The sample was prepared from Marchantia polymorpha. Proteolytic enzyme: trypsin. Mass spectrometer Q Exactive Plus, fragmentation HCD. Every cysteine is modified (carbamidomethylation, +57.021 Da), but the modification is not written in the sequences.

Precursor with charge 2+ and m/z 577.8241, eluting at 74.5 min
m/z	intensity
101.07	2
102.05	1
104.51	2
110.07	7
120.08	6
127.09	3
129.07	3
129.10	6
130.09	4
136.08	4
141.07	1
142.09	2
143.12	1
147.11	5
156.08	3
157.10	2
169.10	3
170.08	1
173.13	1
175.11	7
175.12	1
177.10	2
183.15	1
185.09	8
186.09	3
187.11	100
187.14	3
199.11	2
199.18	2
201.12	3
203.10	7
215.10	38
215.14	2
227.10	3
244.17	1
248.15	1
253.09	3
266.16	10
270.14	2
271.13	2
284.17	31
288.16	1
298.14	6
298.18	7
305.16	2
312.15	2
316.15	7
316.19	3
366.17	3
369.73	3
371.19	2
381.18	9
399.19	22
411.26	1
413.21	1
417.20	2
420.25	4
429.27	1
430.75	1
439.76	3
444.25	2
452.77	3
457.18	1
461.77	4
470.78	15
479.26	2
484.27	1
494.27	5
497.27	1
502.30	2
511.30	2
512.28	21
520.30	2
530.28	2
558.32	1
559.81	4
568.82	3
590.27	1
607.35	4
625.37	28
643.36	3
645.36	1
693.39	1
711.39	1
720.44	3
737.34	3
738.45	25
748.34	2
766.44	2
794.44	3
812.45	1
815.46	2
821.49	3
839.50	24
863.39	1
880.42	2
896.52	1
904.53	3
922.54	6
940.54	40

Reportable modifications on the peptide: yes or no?
None.

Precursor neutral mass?
1153.634 Da; that is (m/z − 1.00728) times 2.

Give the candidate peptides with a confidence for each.
DVTTLLLDHK
Estimated confidence: 99%

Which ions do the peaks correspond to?
187.11 = a2, 940.54 = y8, 215.10 = b2, 284.17 = y2, 625.37 = y5, 738.45 = y6, 839.50 = y7, 399.19 = b4-H2O, 512.28 = y4, 470.78 = y8²⁺, 266.16 = y2-H2O, 185.09 = TT-H2O internal, 175.11 = TT-CO internal, 298.18 = TTL-H2O internal, 316.15 = b3, 203.10 = TT internal, 110.07 = imm H, 129.10 = y1-H2O, 922.54 = y8-H2O, 298.14 = b3-H2O, 147.11 = y1, 494.27 = y4-H2O, 130.09 = y1-NH3, 607.35 = y5-H2O, 420.25 = y7²⁺, 461.77 = y8-H2O²⁺, 568.82 = prec-H2O²⁺, 720.44 = y6-H2O, 821.49 = y7-H2O, 369.73 = y6²⁺, 643.36 = b6, 253.09 = DH internal, 187.14 = TL-CO internal, 201.12 = VT internal, 316.19 = TTL internal, 366.17 = LDH internal, 417.20 = b4, 215.14 = TL internal, 479.26 = LLDH internal, 530.28 = b5, 520.30 = y9²⁺, 511.30 = y9-H2O²⁺, 173.13 = VT-CO internal, 429.27 = TTLL internal, 288.16 = a3

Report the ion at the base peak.
What appears at m/z 187.11 is a2, namely the first 2 residues (DV), charge 1+, minus CO.